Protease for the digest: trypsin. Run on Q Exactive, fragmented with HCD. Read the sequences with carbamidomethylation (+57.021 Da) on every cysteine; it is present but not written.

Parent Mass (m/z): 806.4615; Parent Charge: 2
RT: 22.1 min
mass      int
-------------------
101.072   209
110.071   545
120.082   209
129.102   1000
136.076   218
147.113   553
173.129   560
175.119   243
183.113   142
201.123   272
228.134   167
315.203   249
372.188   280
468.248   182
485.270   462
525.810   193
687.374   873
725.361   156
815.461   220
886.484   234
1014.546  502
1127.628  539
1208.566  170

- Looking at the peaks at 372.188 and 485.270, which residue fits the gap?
  gap=113.082; residue=leucine or isoleucine (L/I); residue mass=113.084

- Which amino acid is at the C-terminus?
  Lysine, symbol K.

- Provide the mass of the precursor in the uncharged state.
  The neutral mass is 1610.908 Da, from (m/z − 1.00728) × 2.

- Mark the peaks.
  147.113 -> y1 +K | 315.203 -> y3 +PA | 687.374 -> y7 | 815.461 -> y8 +K | 886.484 -> y9 +A | 1014.546 -> y10 +Q | 1127.628 -> y11 +L | 201.123 -> b2 +SL | 372.188 -> b4 +GN | 485.270 -> b5 +I | 129.102 -> y1-18 | 183.113 -> b2-18 | 468.248 -> b5-17 | 173.129 -> a2 | 228.134 -> internal NI | 101.072 -> imm. Q

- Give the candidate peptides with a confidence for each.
  SLGNILQAKPTSSPAK
P(correct): 0.99

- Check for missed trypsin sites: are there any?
  It has none.

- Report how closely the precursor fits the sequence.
  Calculated m/z: 806.4569; error: +5.8 ppm.

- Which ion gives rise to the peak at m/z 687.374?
  m/z: 687.374 | Ion: y7 | Description: the last 7 residues (PTSSPAK), charge 1+

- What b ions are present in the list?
  b2, b4 and b5.